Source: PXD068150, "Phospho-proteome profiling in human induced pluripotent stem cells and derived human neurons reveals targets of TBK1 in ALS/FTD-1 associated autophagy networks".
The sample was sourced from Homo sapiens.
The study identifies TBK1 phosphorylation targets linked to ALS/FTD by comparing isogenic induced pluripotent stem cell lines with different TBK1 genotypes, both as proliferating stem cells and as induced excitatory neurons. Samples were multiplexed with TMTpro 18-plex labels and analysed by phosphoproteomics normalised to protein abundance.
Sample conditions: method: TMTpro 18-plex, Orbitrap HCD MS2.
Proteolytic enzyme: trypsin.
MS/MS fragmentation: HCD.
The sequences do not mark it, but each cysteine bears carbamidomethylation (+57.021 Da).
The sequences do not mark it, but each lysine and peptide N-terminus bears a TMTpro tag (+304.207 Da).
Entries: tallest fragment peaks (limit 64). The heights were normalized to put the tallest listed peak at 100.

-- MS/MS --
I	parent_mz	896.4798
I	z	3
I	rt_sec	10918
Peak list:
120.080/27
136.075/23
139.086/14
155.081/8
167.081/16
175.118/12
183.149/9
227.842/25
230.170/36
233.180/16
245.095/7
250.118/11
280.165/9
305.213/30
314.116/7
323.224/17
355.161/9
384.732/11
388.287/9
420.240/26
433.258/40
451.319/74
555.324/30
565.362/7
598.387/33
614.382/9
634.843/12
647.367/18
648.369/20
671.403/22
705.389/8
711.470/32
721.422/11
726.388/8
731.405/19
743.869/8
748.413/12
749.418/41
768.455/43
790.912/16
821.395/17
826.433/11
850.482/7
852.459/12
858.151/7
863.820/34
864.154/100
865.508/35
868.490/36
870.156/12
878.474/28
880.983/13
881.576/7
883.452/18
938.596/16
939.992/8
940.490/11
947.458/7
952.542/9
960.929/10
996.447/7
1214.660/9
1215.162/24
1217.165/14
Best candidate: KEQDSWS[Phospho]EAGGILFK, about even, 55%; else KEQDS[Phospho]WSEAGGILFK, about even, 45%
The peaks do not settle the modification site.
From protein: Chromatin assembly factor 1 subunit A (CHAF1A, Q13111); Position in protein: 220-234; Species: Homo sapiens
Annotated peaks (first sequence): 451.319 -> y1 | 598.387 -> y2 | 711.470 -> y3 | 881.576 -> y5 | 938.596 -> y6 | 555.324 -> b4++ | 726.388 -> b7-H3PO4++ | 790.912 -> b8-H3PO4++ | 826.433 -> b9-H3PO4++ | 883.452 -> b11-H3PO4++ | 939.992 -> b12-H3PO4++ | 863.820 -> precursor-H3PO4+++ | 120.080 -> imm. F | 305.213 -> tag ion | 864.154 -> precursor-H3PO4+++ isotope | 940.490 -> b12-H3PO4++ isotope